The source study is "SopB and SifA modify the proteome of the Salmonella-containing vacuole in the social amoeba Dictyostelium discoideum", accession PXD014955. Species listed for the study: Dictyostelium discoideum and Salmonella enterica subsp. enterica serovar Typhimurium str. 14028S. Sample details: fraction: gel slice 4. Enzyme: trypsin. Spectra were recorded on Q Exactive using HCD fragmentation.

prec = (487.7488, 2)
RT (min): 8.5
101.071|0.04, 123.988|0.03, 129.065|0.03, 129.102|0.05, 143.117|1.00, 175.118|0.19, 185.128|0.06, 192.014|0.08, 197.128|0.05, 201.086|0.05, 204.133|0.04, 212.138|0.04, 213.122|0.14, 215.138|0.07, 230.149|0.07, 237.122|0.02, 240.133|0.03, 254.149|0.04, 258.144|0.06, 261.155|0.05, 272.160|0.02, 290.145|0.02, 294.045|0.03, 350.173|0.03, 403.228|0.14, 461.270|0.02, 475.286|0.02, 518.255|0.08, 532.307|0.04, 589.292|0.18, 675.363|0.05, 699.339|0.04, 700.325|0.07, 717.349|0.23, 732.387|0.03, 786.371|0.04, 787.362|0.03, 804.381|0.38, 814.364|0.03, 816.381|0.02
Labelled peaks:
- 175.118: y1 +R
- 290.145: y2 +D
- 403.228: y3 +I
- 518.255: y4 +D
- 589.292: y5 +A
- 717.349: y6 +Q
- 804.381: y7 +S
- 258.144: b2 +[+57.0215]-LS
- 699.339: y6-18
- 700.325: y6-17
- 350.173: y6-18(2+)
- 786.371: y7-18
- 787.362: y7-17
- 240.133: b2-18
- 143.117: a1
- 230.149: a2
- 101.071: imm(Q)
Suggested sequence: [+57.0215]-LSQADIDR
ID confidence: more likely than not
Competing matches: -
Precursor neutral mass: 973.483 Da